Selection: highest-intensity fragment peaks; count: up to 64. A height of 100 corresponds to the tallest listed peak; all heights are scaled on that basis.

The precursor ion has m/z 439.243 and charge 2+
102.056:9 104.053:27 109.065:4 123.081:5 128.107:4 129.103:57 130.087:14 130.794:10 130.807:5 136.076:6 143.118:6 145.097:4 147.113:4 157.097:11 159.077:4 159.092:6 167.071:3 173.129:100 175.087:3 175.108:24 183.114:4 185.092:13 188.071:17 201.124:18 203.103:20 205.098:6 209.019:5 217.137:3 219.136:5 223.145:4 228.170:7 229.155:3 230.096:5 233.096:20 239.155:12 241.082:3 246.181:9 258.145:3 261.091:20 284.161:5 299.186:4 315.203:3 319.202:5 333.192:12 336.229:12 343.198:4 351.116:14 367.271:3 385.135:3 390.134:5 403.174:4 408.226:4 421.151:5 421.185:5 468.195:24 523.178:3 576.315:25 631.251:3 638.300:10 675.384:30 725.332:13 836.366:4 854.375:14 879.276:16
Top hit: TTVGSVKW - near certain, 98%
Modifications: none | Molecular formula: C40H64N10O12 | Calculated monoisotopic mass: 876.4705 Da | Explained intensity: 20% | Taxon: Homo sapiens | Order not shown by the fragments: G4-V6
Ion assignments: 159.092 -> imm W; 175.108 -> a_2; 185.092 -> b_2-H2O; 203.103 -> b_2; 205.098 -> y_1; 284.161 -> b_3-H2O; 333.192 -> y_2; 576.315 -> y_5; 675.384 -> y_6

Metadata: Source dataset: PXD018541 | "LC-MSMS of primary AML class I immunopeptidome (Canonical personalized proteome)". The sample material stems from Homo sapiens. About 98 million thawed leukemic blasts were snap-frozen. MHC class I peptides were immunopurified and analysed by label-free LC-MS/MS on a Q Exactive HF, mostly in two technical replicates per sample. The sample: material: leukemic blasts; clinical group: acute myeloid leukemia; extract: MHC class I peptides. Protease: none. Instrument: Q Exactive HF.